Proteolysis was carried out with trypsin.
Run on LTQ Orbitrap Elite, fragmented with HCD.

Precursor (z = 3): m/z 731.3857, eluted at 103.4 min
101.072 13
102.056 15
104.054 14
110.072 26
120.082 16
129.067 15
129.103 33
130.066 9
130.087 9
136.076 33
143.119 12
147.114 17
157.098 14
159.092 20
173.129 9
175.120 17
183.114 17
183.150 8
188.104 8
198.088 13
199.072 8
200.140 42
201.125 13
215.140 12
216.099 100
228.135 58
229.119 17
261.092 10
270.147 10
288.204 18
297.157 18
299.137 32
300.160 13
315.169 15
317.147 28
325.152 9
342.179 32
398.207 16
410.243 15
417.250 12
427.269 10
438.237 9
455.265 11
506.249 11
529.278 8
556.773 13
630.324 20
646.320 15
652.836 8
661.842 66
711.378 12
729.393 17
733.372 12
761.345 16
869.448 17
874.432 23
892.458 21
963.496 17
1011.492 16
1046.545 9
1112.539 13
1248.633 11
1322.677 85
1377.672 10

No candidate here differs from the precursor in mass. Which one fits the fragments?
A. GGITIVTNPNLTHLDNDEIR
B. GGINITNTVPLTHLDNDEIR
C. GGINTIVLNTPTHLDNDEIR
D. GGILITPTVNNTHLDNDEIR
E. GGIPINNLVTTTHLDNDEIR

Select B (GGINITNTVPLTHLDNDEIR). Matched b and y ions stand at 11 for A, 17 for B, 12 for C, 11 for D and 11 for E.

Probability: 99%
Ion assignments:
* 102.06 = immonium E
* 110.07 = immonium H
* 173.13 = internal-TV-CO
* 175.12 = y1
* 183.11 = internal-TV-H2O
* 188.10 = internal-TN-CO
* 198.09 = internal-TN-H2O
* 200.14 = a3
* 201.13 = internal-TV
* 215.14 = internal-IT
* 216.10 = internal-TN
* 228.14 = b3
* 229.12 = internal-LD
* 288.20 = y2
* 297.16 = internal-NTV-H2O
* 299.14 = internal-TNT-H2O
* 315.17 = internal-NTV
* 317.15 = internal-TNT
* 325.15 = b4-NH3
* 342.18 = b4
* 417.25 = y3
* 427.27 = a5
* 438.24 = b5-NH3
* 455.27 = b5
* 506.25 = y8²⁺
* 556.77 = y9²⁺
* 646.32 = y5
* 652.84 = y11-H2O²⁺
* 661.84 = y11²⁺
* 711.38 = y12²⁺
* 761.35 = y6
* 869.45 = y15²⁺
* 874.43 = y7
* 1011.49 = y8
* 1112.54 = y9
* 1322.68 = y11